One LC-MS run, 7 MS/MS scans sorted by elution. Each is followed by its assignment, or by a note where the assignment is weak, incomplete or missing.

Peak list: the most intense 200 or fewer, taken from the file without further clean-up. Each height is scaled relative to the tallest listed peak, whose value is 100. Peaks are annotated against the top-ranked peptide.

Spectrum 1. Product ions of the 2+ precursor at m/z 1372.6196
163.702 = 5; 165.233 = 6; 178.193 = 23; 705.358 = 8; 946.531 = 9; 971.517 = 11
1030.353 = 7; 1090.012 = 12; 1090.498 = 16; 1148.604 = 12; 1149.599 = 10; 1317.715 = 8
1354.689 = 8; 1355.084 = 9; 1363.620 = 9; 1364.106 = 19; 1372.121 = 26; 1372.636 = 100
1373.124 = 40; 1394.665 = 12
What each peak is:
- 705.358: y6
- 946.531: y8
- 1148.604: y10
- 1394.665: y12
- 1090.012: y19++
- 1363.620: prec-NH3++
- 1372.121: prec++
- 1149.599: y10 iso1
Peptide candidates:
1. FTNSDTPTSFNHMDSDKLSGLWSR selected as M+1, probability 60%
Precursor neutral mass: 2743.225 Da (M+1 peak)

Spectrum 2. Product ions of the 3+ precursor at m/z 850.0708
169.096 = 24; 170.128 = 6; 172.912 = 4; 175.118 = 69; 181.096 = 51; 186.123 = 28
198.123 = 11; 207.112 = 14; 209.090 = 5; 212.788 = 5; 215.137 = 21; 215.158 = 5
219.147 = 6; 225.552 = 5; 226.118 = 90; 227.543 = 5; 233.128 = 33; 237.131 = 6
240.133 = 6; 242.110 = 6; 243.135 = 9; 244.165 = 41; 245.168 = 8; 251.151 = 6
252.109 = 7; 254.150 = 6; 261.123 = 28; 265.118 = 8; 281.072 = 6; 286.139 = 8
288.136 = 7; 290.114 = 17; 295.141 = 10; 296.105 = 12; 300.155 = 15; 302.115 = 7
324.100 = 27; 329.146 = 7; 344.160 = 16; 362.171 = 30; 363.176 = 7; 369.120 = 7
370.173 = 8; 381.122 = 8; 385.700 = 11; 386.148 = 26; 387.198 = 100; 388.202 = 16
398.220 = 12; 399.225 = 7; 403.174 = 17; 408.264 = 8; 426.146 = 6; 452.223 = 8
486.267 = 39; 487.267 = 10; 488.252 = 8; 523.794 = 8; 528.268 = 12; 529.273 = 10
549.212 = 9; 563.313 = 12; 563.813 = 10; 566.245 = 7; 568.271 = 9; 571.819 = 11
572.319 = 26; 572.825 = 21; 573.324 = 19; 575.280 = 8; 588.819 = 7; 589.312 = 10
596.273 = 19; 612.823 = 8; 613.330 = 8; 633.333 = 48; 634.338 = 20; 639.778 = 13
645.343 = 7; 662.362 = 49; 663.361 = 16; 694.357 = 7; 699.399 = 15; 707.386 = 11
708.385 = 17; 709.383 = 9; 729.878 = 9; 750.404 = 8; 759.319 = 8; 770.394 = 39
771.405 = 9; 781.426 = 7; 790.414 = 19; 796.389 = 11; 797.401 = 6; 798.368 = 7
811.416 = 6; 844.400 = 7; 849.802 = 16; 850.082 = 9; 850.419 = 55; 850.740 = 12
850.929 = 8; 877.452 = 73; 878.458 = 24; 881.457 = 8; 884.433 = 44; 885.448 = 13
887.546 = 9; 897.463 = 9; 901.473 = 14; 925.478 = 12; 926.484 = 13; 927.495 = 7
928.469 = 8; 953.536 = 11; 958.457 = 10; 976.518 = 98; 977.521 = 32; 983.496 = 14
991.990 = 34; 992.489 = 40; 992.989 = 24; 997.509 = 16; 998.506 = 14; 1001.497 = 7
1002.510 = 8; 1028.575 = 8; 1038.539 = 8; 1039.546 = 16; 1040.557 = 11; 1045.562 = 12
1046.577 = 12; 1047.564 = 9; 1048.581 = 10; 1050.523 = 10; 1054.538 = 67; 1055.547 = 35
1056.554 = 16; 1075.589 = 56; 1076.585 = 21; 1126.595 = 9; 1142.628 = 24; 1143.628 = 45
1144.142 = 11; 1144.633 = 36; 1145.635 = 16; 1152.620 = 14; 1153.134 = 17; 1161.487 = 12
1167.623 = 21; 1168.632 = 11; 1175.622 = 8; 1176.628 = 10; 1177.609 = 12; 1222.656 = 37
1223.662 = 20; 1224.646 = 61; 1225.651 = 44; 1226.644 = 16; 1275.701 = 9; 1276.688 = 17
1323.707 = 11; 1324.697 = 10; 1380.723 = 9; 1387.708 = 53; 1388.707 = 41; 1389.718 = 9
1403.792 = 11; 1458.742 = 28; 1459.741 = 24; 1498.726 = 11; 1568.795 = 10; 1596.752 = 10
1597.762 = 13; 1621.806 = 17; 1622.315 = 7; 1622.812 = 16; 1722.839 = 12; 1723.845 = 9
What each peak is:
- 175.118: y1
- 387.198: y3
- 486.267: y4
- 633.333: y5
- 770.394: y6
- 385.700: y6++
- 884.433: y7
- 997.509: y8
- 1054.538: y9
- 1167.623: y10
- 1224.646: y11
- 612.823: y11++
- 1387.708: y12
- 694.357: y12++
- 1458.742: y13
- 729.878: y13++
- 1621.806: y14
- 811.416: y14++
- 1722.839: y15
- 991.990: y17++
- 324.100: b2
- 381.122: b3
- 1161.487: b9
- 370.173: y3-NH3
- 549.212: b4-NH3
- 296.105: a2
- 844.400: prec-NH3+++
- 344.160: int PYT-H2O
- 362.171: int PYT
- 403.174: int C[Carbamidomethyl]GK[Carbamidomethyl]
- 596.273: int PYTYA
- 363.176: int PYT iso1
- 388.202: y3 iso1
- 487.267: y4 iso1
- 613.330: y11++ iso1
- 634.338: y5 iso1
- 992.489: y17++ iso1
- 992.989: y17++ iso2
- 998.506: y8 iso1
- 1055.547: y9 iso1
- 1056.554: y9 iso2
- 1168.632: y10 iso1
- 1225.651: y11 iso1
- 1226.644: y11 iso2
- 1388.707: y12 iso1
- 1389.718: y12 iso2
- 1459.741: y13 iso1
- 1622.812: y14 iso1
- 1723.845: y15 iso1
Peptide candidates:
1. YC[Carbamidomethyl]GK[Carbamidomethyl]PYTYAYGLGLNHFVPDR, probability 90%
Modifications: carbamidomethylation on C2 and carbamidomethylation on K4
Cleavages seen: 17 of 20
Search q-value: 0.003
Precursor neutral mass: 2547.191 Da

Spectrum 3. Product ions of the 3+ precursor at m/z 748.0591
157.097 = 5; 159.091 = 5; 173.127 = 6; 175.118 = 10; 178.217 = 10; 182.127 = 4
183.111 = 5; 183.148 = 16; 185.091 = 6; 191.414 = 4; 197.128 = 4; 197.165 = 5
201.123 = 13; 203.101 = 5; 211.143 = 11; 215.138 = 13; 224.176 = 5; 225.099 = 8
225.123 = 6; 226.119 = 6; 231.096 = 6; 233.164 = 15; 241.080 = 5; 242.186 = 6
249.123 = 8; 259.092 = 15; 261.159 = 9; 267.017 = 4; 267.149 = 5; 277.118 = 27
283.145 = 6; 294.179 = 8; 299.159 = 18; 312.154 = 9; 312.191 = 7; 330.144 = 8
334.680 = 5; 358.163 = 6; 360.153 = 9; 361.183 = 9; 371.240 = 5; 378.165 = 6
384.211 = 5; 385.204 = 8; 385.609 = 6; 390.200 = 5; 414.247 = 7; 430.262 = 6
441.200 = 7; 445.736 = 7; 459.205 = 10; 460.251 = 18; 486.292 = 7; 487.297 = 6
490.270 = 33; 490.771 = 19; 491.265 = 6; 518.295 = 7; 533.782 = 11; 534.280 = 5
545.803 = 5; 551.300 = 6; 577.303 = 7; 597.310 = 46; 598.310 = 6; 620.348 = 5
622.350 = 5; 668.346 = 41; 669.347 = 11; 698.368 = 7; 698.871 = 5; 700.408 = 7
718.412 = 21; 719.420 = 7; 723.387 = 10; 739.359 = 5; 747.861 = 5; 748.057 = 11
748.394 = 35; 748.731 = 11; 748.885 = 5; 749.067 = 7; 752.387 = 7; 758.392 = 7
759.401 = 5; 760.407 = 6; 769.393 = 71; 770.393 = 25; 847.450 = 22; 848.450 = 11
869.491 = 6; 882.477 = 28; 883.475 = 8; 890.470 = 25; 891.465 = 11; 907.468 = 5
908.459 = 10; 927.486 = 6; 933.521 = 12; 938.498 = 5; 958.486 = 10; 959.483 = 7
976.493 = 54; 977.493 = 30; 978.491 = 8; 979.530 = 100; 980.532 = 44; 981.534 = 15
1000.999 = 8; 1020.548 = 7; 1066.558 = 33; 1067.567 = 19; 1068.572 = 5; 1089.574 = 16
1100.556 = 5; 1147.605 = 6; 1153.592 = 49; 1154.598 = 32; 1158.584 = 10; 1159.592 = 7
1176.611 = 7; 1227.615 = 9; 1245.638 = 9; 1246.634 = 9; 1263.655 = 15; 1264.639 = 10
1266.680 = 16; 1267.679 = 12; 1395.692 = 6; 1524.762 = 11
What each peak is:
- 175.118: y1
- 361.183: y3
- 460.251: y4
- 597.310: y5
- 299.159: y5++
- 668.346: y6
- 334.680: y6++
- 769.393: y7
- 385.204: y7++
- 882.477: y8
- 979.530: y9
- 490.270: y9++
- 1066.558: y10
- 533.782: y10++
- 1153.592: y11
- 577.303: y11++
- 1266.680: y12
- 698.368: y13++
- 1524.762: y14
- 1000.999: y18++
- 242.186: b2
- 518.295: b4
- 718.412: b6
- 847.450: b7
- 976.493: b8
- 1089.574: b9
- 1176.611: b10
- 1263.655: b11
- 224.176: b2-H2O
- 371.240: b3-H2O
- 700.408: b6-H2O
- 958.486: b8-H2O
- 1245.638: b11-H2O
- 748.057: prec+++
- 157.097: int SP-CO
- 173.127: int TV-CO
- 183.111: int TV-H2O
- 183.148: int PL-CO
- 185.091: int SP
- 197.128: int LT-H2O
- 201.123: int TV
- 203.101: int ET-CO
- 211.143: int PL
- 215.138: int LT
- 231.096: int ET
- 233.164: int LF-CO
- 241.080: int EE-H2O
- 249.123: int FE-CO
- 259.092: int EE
- 261.159: int LF
- 277.118: int FE
- 294.179: int PLT-H2O
- 312.191: int PLT
- 358.163: int VEE
- 360.153: int FET-H2O
- 378.165: int FET
- 390.200: int LFE
- 459.205: int ETVE
- 490.771: y9++ iso1
- 534.280: y10++ iso1
- 598.310: y5 iso1
- 669.347: y6 iso1
- 698.871: y13++ iso1
- 719.420: b6 iso1
- 770.393: y7 iso1
- 848.450: b7 iso1
- 883.475: y8 iso1
- 959.483: b8-H2O iso1
- 977.493: b8 iso1
- 978.491: b8 iso2
- 980.532: y9 iso1
- 981.534: y9 iso2
- 1067.567: y10 iso1
- 1068.572: y10 iso2
- 1154.598: y11 iso1
- 1246.634: b11-H2O iso1
- 1267.679: y12 iso1
Peptide candidates:
1. KLFETVEELSSPLTAHVT[Formyl]GR, probability 85%
Modifications: formylation on T18
Cleavages seen: 15 of 19
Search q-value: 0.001
Precursor neutral mass: 2241.155 Da

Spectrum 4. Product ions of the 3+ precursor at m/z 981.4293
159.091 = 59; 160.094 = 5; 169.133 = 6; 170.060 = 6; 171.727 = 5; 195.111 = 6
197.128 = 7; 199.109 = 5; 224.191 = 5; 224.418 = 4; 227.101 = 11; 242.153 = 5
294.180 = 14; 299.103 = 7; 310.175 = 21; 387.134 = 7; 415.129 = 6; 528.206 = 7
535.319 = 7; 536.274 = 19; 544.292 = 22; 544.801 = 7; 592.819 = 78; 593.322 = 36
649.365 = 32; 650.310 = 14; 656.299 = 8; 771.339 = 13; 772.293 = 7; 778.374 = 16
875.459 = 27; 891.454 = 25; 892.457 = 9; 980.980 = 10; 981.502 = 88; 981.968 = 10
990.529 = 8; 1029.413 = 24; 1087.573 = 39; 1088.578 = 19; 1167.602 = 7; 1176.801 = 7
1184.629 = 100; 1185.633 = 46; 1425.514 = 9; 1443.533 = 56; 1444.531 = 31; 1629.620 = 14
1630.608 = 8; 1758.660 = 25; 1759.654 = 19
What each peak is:
- 310.175: y2
- 536.274: y4
- 650.310: y5
- 778.374: y6
- 891.454: y7
- 990.529: y8
- 1087.573: y9
- 544.292: y9++
- 1184.629: y10
- 592.819: y10++
- 656.299: b5
- 771.339: b6
- 1029.413: b8
- 1443.533: b12
- 1629.620: b13
- 1758.660: b14
- 1167.602: y10-NH3
- 227.101: b4-NH3++
- 1425.514: b12-H2O
- 169.133: int PV-CO
- 195.111: int PP
- 197.128: int PV
- 294.180: int PPV
- 415.129: int EMD[Dehydrated]G
- 528.206: int PEDW
- 535.319: int PPVIQ
- 649.365: int PPVIQN
- 159.091: W immonium
- 160.094: W immonium iso1
- 593.322: y10++ iso1
- 892.457: y7 iso1
- 1088.578: y9 iso1
- 1185.633: y10 iso1
- 1444.531: b12 iso1
- 1759.654: b14 iso1
Peptide candidates:
1. KPEDWDEEMD[Dehydrated]GEWEPPVIQNPEYK, probability 80%
2. KPEDWDEEMDGE[Dehydrated]WEPPVIQNPEYK, probability 5%
Precursor neutral mass: 2941.266 Da

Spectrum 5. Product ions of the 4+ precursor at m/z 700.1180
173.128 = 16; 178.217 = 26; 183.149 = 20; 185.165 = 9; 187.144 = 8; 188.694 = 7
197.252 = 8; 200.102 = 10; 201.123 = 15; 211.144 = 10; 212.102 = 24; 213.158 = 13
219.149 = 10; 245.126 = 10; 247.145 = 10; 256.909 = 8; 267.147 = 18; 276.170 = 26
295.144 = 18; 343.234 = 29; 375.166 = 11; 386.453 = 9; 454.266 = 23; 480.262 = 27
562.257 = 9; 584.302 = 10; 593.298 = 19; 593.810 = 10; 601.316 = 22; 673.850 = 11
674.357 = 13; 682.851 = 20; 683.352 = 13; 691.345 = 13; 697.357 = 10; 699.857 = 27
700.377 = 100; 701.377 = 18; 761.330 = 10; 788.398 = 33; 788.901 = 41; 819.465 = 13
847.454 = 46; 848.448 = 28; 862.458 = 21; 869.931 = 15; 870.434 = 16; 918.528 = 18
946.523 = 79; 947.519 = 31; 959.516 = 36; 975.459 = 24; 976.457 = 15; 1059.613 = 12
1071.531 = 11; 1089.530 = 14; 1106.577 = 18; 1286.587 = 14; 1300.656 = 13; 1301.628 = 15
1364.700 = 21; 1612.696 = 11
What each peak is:
- 343.234: y3
- 601.316: y5
- 847.454: y7
- 946.523: y8
- 1059.613: y9
- 276.170: b2
- 1364.700: b12
- 682.851: b12++
- 788.398: b14++
- 869.931: b15++
- 454.266: y4-H2O
- 673.850: b12-H2O++
- 375.166: int PNY
- 674.357: b12-H2O++ iso1
- 683.352: b12++ iso1
- 788.901: b14++ iso1
- 870.434: b15++ iso1
- 947.519: y8 iso1
Peptide candidates:
1. FKPSYVHSFGLTPNYIVFVET[Formyl]PVK, probability 40%
Precursor neutral mass: 2796.443 Da

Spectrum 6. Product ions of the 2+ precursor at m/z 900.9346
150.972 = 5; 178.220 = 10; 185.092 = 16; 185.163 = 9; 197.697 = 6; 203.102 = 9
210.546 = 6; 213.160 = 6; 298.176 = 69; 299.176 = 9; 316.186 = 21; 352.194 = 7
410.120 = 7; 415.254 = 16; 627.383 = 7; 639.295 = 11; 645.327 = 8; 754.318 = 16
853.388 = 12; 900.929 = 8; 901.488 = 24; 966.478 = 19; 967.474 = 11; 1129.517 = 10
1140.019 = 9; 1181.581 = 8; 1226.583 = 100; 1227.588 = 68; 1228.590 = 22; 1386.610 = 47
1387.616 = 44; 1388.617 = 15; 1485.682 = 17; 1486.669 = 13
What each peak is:
- 639.295: y5
- 754.318: y6
- 853.388: y7
- 966.478: y8
- 1129.517: y9
- 1226.583: y10
- 1386.610: y11
- 1485.682: y12
- 203.102: b2
- 316.186: b3
- 415.254: b4
- 185.092: b2-H2O
- 298.176: b3-H2O
- 900.929: prec++
- 185.163: int LV-CO
- 213.160: int LV
- 299.176: b3-H2O iso1
- 967.474: y8 iso1
- 1227.588: y10 iso1
- 1228.590: y10 iso2
- 1387.616: y11 iso1
- 1388.617: y11 iso2
Peptide candidates:
1. TTLVC[Carbamidomethyl]PYLVDT[Formyl]GMFR, probability 80%
Precursor neutral mass: 1799.855 Da

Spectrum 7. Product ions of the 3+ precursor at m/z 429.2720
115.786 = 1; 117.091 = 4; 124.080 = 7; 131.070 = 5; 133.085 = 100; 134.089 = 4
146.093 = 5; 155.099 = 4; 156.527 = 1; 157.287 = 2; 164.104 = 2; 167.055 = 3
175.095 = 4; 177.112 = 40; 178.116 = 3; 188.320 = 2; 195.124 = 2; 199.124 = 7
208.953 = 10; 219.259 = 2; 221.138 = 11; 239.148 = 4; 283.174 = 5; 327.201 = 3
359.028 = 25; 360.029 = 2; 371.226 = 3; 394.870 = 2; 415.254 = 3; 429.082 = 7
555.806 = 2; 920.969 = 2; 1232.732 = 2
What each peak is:
- 327.201: b4
Peptide candidates:
1. AAALFIAKVKPVG selected as M+1, probability 45%
Precursor neutral mass: 1284.794 Da (M+1 peak)

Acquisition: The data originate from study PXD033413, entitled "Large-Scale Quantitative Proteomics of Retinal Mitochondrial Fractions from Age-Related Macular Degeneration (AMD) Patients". The sample material stems from Homo sapiens. Conditions of this sample: material: retinal pigment epithelium, organelle-enriched fraction; clinical group: no AMD (Minnesota Grading System stage 1). The peptides come from proteins digested with trypsin. Acquisition instrument: Orbitrap Fusion Lumos.